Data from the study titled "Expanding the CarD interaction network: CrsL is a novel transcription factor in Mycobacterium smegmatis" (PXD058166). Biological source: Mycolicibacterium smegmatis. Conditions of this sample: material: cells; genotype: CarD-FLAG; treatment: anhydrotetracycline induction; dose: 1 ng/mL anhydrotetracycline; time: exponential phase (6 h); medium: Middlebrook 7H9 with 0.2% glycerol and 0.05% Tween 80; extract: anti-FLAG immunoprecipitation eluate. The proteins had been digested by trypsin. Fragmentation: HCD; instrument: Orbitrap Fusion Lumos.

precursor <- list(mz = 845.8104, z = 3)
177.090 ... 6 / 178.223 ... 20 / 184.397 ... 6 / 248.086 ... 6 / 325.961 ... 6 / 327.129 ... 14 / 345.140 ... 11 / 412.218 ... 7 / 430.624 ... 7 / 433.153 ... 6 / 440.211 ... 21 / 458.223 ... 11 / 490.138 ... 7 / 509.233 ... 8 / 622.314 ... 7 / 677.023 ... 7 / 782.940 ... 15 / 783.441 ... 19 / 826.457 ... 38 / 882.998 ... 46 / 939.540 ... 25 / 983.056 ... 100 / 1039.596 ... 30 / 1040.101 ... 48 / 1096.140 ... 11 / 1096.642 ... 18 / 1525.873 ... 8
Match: DGATLISLISPALRPDLVEQLGTR [fairly high]
Elemental formula: C111H191N31O36; Explained intensity: 80%; Organism: Mycolicibacterium smegmatis; Residues the ladder does not order: D1-T4, P11-R24
Peak annotations:
y14 2+	782.940
y15 2+	826.457
y16 2+	882.998
y17 2+	939.540
y18 2+	983.056
y19 2+	1039.596
y20 2+	1096.140
b4	345.140
b5	458.223
b4-H2O	327.129
b5-H2O	440.211
y14 2+ M+1	783.441
y19 2+ M+1	1040.101
y20 2+ M+1	1096.642